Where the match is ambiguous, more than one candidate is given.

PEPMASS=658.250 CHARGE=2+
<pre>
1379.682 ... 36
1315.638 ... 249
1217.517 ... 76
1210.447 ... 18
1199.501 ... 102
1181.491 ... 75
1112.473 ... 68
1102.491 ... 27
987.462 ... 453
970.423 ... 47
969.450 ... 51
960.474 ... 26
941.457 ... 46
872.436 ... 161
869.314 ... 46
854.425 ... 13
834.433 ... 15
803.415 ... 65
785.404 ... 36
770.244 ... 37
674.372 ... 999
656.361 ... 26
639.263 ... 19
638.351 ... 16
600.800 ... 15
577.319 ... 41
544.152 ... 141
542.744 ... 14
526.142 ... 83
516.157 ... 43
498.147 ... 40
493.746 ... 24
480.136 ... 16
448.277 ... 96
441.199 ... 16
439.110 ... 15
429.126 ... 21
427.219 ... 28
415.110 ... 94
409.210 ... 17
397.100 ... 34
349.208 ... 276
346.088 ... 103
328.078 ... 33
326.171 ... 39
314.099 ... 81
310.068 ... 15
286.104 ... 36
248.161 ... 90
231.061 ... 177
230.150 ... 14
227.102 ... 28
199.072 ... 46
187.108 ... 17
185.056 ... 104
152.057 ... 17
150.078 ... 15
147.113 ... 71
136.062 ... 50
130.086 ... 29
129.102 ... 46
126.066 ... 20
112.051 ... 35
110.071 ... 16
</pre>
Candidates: {"DDDS[+79.9663]EPEVTTK": "99%"}
Modified residues: phosphorylation on S4; Monoisotopic mass: 1314.4864 Da; Share of listed intensity explained: 66%; Precursor neutral mass: 1314.485 Da; Order not shown by the fragments: none
Fragment assignments: 147.113 = y1; 248.161 = y2; 349.208 = y3; 448.277 = y4; 577.319 = y5; 674.372 = y6; 803.415 = y7; 231.061 = b2; 346.088 = b3; 129.102 = y1-H2O; 130.086 = y1-NH3; 230.150 = y2-H2O; 656.361 = y6-H2O; 785.404 = y7-H2O; 872.436 = y8-H3PO4; 987.462 = y9-H3PO4; 1102.491 = y10-H3PO4; 328.078 = b3-H2O; 415.110 = b4-H3PO4; 544.152 = b5-H3PO4; 770.244 = b7-H3PO4; 869.314 = b8-H3PO4; 227.102 = internal EP; 326.171 = internal PEV; 427.219 = internal PEVT

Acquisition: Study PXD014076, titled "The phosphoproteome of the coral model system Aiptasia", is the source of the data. Sample source (organism): Exaiptasia diaphana. Urea lysis, FASP trypsin/Lys-C digestion, high pH reversed-phase fractionation, TiO2 phosphopeptide enrichment, nanoLC on C18 with Q Exactive HF (DDA) or Orbitrap Fusion Lumos (DIA). Conditions of this sample: material: whole anemones; extract: TiO2 phosphopeptide enrichment after high pH fractionation. Enzyme used for proteolysis: trypsin. Charge deconvolution was applied to those fragments whose charge was readable.